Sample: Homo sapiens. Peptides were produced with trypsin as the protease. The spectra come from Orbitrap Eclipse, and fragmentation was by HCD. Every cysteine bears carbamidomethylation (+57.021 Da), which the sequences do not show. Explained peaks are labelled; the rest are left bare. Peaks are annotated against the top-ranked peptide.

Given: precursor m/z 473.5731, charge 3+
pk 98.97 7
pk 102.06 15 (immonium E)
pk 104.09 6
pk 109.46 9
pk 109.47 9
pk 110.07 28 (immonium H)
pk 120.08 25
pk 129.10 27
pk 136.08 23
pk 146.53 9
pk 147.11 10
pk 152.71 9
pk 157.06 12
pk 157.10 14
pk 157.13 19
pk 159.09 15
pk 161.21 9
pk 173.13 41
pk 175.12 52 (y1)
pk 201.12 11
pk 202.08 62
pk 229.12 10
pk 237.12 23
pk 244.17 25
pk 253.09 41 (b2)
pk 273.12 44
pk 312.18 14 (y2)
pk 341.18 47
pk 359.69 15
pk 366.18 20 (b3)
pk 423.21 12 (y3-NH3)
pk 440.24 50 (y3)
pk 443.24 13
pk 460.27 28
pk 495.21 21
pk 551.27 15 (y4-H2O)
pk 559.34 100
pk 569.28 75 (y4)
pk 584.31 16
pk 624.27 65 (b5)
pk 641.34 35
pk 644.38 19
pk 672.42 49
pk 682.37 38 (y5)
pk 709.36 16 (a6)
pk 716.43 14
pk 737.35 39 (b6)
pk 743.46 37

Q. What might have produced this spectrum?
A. DHLEELLEQHR
Chance of being right: 0.99
Runners-up: none

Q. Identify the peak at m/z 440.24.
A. m/z 440.24 corresponds to y3, i.e. the last 3 residues (QHR), charge 1+.

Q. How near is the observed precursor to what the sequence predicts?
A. Theoretical m/z 473.5723; mass error +1.7 ppm.

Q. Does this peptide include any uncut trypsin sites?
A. No, none.

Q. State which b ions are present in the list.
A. b2, b3, b5 and b6.